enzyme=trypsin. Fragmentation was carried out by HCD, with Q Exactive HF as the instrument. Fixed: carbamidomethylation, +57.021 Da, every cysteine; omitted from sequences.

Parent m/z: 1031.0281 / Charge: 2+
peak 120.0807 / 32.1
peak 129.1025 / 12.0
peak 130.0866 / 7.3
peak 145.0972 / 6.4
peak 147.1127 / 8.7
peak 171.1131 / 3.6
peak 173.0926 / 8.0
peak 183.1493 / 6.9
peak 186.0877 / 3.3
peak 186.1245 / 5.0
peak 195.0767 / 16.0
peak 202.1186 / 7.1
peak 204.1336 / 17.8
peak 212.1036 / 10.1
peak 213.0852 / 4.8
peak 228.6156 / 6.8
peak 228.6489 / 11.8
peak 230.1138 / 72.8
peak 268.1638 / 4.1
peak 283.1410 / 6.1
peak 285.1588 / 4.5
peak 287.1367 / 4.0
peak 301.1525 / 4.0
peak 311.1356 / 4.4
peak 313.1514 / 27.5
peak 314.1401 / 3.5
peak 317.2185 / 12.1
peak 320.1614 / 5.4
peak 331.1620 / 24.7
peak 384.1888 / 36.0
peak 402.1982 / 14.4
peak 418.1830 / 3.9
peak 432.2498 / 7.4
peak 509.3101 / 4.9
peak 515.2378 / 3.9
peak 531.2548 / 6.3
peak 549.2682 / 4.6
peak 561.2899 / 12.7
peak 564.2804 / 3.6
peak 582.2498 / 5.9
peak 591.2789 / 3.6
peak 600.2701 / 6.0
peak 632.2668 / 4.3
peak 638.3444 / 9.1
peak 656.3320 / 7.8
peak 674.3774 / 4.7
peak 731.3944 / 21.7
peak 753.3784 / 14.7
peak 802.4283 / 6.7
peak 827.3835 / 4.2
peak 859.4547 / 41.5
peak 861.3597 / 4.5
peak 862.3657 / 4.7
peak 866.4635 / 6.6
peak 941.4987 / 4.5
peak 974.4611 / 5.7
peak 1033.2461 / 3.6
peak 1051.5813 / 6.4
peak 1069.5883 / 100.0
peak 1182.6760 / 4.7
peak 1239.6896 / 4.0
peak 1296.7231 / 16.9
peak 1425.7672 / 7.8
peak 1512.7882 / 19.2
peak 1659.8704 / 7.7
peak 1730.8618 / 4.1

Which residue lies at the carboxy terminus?
Lysine (K)

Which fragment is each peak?
imm(F) 120.0807, y(1)-H2O 129.1025, y(1)-NH3 130.0866, TA-CO internal 145.0972, y(1) 147.1127, GL internal 171.1131, TA internal 173.0926, GAG internal 186.0877, y(2)-H2O 186.1245, a(2) 202.1186, y(2) 204.1336, b(2)-H2O 212.1036, b(2)-NH3 213.0852, b(2) 230.1138, GLP internal 268.1638, QTA-H2O internal 283.1410, QTA internal 301.1525, b(3)-H2O 313.1514, b(3)-NH3 314.1401, y(3) 317.2185, TAF internal 320.1614, b(3) 331.1620, b(4)-H2O 384.1888, b(4) 402.1982, y(4) 432.2498, PIGAGL internal 509.3101, b(5)-H2O 531.2548, b(5) 549.2682, y(5) 561.2899, y(6) 674.3774, y(7) 731.3944, y(8) 802.4283, y(9) 859.4547, b(9)-NH3 862.3657, b(10)-H2O 974.4611, y(11)-H2O 1051.5813, y(11) 1069.5883, y(12) 1182.6760, y(13) 1239.6896, y(14) 1296.7231, y(15) 1425.7672, y(16) 1512.7882, y(17) 1659.8704

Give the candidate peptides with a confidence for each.
TQTAFSEGGLPIGAGLEDLGK (0.99)

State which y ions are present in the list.
y1, y2, y3, y4, y5, y6, y7, y8, y9, y11, y12, y13, y14, y15, y16 and y17.

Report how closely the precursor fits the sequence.
The m/z should be 1031.0286 in theory, so the error is -0.5 ppm.

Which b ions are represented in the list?
b2, b3, b4 and b5.

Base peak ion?
That peak, m/z 1069.5883, is y(11): the last 11 residues (PIGAGLEDLGK), charge 1+.